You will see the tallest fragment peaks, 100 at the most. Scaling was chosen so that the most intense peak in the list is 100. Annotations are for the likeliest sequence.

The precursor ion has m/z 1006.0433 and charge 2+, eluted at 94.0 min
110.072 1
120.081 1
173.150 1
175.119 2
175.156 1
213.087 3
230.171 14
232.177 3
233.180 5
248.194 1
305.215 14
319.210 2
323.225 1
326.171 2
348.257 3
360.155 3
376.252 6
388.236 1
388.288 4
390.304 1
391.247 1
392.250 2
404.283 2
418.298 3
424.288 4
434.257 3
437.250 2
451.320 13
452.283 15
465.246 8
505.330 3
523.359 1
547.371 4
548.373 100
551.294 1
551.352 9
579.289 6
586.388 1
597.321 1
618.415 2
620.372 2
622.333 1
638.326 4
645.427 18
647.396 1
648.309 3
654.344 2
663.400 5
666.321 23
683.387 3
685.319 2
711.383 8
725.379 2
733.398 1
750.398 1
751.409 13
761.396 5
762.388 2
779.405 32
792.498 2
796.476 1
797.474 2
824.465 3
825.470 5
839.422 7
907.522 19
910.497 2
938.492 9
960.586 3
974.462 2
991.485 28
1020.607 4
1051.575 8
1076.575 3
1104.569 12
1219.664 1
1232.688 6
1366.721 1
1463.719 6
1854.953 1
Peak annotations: 451.32 = y1 +K(+304.21), 548.37 = y2 +P, 663.40 = y3 +D, 907.52 = y5 +PF, 1020.61 = y6 +I, 1232.69 = y8 +PD, 465.25 = b1 +(+304.21)-C(+57.02), 579.29 = b2 +N, 666.32 = b3 +S, 779.41 = b4 +L, 991.49 = b6 +PD, 1104.57 = b7 +I, 1463.72 = b10 +PFD, 648.31 = b3-H2O, 761.40 = b4-H2O, 974.46 = b6-NH3, 437.25 = a1, 551.29 = a2, 638.33 = a3, 751.41 = a4, 1076.58 = a7, 213.09 = internal PD, 326.17 = internal LPD, 360.16 = internal PFD, 685.32 = internal PDIPFD, 120.08 = F immonium, 305.22 = cleaved tag
Match: (+304.21)-C(+57.02)NSLPDIPFDPK(+304.21), probability 99%
PTMs: a TMTpro tag on the N-terminus, carbamidomethylation on C1 and a TMTpro tag on K12; Formula: C78[13C]14H145N17[15N]4O26S; Monoisotopic mass: 2010.0741 Da; Protein match: RNA polymerase II-associated factor 1 homolog (PAF1, Q8N7H5); Location: 36-47; Precursor neutral mass: 2010.072 Da; Specificity: one end was not made by the enzyme; Residues the ladder does not order: P5-D6, P8-F9

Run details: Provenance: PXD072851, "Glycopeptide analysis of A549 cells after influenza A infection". Experimental condition: organism: Homo sapiens; influenza A virus; strain: A549; material: cells; fraction: F13. Enzyme: trypsin. Acquired with HCD fragmentation.